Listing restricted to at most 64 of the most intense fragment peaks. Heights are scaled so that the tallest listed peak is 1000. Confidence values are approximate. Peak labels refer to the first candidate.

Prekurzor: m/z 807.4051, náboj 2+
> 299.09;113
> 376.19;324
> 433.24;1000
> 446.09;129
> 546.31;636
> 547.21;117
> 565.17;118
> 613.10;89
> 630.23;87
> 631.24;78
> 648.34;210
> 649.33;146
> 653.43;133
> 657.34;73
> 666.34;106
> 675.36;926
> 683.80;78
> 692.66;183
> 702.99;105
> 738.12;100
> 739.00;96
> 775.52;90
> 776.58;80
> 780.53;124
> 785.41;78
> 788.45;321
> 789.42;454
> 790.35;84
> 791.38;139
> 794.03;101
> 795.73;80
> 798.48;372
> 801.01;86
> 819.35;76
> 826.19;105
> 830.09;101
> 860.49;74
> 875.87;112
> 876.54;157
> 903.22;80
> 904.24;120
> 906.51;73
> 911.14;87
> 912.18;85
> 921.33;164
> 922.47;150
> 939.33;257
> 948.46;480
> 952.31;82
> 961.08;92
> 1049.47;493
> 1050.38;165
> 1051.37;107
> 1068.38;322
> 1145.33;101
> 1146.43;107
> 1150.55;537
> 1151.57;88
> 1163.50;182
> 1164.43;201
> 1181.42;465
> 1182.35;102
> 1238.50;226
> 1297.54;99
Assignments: {"433.24": "y2", "675.36": "y4", "546.31": "y3", "1150.55": "y8", "1049.47": "y7", "948.46": "y6", "1181.42": "b10", "798.48": "prec-H2O++", "376.19": "y1", "1068.38": "b9", "788.45": "y5", "939.33": "b8", "1238.50": "b11", "1164.43": "b10-NH3", "1163.50": "b10-H2O", "921.33": "b8-H2O", "446.09": "b4-H2O", "565.17": "b5", "299.09": "b3-H2O", "666.34": "b6", "826.19": "b7", "1182.35": "b10 isotope", "1297.54": "y9", "1151.57": "y8 isotope", "683.80": "y10-H2O++", "657.34": "y4-H2O"}
Top candidate: NDSFTTC[+57.0215]IELGK[+229.1629]
Conf.: 99%
Precursor mass error: -0.8 ppm; Intensity explained: 64%; Bonds covered: 9 of 11; From protein: Spectrin beta chain, non-erythrocytic 1 (SPTBN1, Q01082); Protein positions: 1964-1975; Organism: Homo sapiens; Neutral mass: 1612.796 Da

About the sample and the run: Sample organism: Homo sapiens. Peptides were generated by digestion with trypsin. For these measurements the instrument was Orbitrap Fusion and fragmentation was done by CID. MS2 resolution: low (0.5 m/z tolerance).